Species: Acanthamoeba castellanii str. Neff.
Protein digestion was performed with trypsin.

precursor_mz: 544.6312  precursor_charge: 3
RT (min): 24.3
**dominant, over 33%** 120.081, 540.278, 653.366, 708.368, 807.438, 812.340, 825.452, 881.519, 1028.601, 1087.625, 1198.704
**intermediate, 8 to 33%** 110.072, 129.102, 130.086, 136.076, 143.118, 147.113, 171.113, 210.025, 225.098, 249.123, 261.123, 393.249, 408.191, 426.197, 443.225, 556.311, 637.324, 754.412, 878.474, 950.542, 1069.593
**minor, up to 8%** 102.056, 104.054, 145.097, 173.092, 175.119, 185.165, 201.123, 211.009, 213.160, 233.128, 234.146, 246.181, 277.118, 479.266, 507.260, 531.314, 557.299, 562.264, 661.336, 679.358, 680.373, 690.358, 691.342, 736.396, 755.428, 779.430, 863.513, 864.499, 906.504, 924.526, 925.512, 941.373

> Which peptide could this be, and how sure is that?
KGEQPPAVATPYFVK, 0.99

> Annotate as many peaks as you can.
102.056 (immonium E), 120.081 (immonium F), 129.102 (y1-H2O), 130.086 (y1-NH3), 136.076 (immonium Y), 143.118 (internal-AV-CO), 145.097 (internal-AT-CO), 147.113 (y1), 171.113 (internal-AV), 173.092 (internal-AT), 233.128 (internal-PY-CO), 246.181 (y2), 261.123 (internal-PY), 393.249 (y3), 408.191 (internal-PYF), 426.197 (b4-NH3), 443.225 (b4), 507.260 (internal-PYFV), 540.278 (b5), 556.311 (y4), 653.366 (y5), 680.373 (a7), 690.358 (b7-H2O), 691.342 (b7-NH3), 708.368 (b7), 736.396 (y6-H2O), 754.412 (y6), 807.438 (b8), 825.452 (y7), 878.474 (b9), 906.504 (y8-H2O), 924.526 (y8)

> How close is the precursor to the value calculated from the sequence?
We calculate m/z 544.6312, so the error is -0.1 ppm.

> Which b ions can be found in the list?
b4, b5, b7, b8 and b9.

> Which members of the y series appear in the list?
y1, y2, y3, y4, y5, y6, y7 and y8.